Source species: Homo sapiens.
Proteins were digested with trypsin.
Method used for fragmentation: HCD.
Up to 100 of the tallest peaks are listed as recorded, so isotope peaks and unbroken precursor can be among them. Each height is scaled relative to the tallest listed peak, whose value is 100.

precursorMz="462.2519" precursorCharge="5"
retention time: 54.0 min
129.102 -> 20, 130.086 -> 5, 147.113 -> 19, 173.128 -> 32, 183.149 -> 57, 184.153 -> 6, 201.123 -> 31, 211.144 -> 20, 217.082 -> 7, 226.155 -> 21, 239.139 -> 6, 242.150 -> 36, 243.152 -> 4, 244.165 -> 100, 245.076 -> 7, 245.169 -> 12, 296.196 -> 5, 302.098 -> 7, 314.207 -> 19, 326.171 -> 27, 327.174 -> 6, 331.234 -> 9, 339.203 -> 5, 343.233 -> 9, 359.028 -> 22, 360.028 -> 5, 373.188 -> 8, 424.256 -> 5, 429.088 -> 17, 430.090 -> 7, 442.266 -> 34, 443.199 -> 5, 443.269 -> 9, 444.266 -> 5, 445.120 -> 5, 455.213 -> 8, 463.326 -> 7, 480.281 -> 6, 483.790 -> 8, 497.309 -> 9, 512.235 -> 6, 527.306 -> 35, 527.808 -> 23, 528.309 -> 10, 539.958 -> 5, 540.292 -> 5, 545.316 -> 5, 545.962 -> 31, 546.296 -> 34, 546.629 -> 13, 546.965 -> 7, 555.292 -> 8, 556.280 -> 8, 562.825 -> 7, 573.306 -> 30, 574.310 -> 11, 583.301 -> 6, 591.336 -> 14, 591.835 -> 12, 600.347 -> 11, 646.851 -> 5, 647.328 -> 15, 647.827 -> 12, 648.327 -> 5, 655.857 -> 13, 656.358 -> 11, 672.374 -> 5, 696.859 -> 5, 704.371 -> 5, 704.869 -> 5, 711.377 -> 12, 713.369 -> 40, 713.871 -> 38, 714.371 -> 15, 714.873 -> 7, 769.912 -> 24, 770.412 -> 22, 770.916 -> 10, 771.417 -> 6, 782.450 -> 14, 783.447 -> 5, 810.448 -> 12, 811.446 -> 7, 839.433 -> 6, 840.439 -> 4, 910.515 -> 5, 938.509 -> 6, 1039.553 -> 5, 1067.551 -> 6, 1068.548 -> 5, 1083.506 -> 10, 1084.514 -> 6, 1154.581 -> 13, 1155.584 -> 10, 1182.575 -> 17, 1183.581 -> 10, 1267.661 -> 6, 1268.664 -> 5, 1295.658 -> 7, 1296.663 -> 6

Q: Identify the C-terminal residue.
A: Residue: lysine (K).

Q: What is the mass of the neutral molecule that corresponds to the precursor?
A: The m/z less the proton mass (1.00728), all multiplied by 5, is 2306.223 Da.

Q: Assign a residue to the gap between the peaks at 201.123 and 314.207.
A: The peaks are 113.084 apart, matching leucine or isoleucine (L/I) with residue mass 113.084.

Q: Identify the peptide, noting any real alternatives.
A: SLLQMVPLDEGASERPLQVPK
Conf.: 0.99
Runners-up: none

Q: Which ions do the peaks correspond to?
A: 244.17 -> y2, 183.15 -> int(PL-CO), 713.37 -> y13^2, 713.87 -> y13^2 M+1, 242.15 -> int(LQ), 527.31 -> y9^2, 442.27 -> b4, 546.30 -> y15^3 M+1, 173.13 -> a2, 201.12 -> b2, 545.96 -> y15^3, 573.31 -> b5, 326.17 -> int(PLD), 769.91 -> y14^2, 527.81 -> y9^2 M+1, 770.41 -> y14^2 M+1, 226.16 -> y2-H2O, 129.10 -> y1-H2O, 211.14 -> int(PL), 314.21 -> b3, 147.11 -> y1, 714.37 -> y13^2 M+2, 591.34 -> y11^2, 655.86 -> y12^2, 546.63 -> y15^3 M+2, 245.17 -> y2 M+1, 591.84 -> y11^2 M+1, 574.31 -> b5 M+1, 656.36 -> y12^2 M+1, 770.92 -> y14^2 M+2, 528.31 -> y9^2 M+2, 343.23 -> y3, 443.27 -> b4 M+1, 555.29 -> b5-H2O, 455.21 -> int(PLDE), 483.79 -> y8^2, 373.19 -> int(LQM), 556.28 -> b5-NH3, 546.97 -> y15^3 M+3, 302.10 -> int(DEG), 562.83 -> y10^2, 245.08 -> int(DE), 714.87 -> y13^2 M+3, 217.08 -> int(SE), 512.24 -> int(PLDEG), 771.42 -> y14^2 M+3, 327.17 -> int(PLD) M+1, 184.15 -> int(PL-CO) M+1, 704.87 -> y13-H2O^2 M+1, 339.20 -> int(PLQ), 130.09 -> y1-NH3, 704.37 -> y13-H2O^2, 424.26 -> b4-H2O, 296.20 -> b3-H2O, 672.37 -> b6, 545.32 -> a5, 646.85 -> y12-H2O^2, 243.15 -> int(LQ) M+1

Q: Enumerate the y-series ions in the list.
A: y1, y2, y3, y8, y9, y10, y11, y12, y13, y14 and y15.

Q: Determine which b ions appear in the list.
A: b2, b3, b4, b5 and b6.

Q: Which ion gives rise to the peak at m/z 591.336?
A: The signal at m/z 591.336 is annotated y11^2: the last 11 residues (GASERPLQVPK), charge 2+.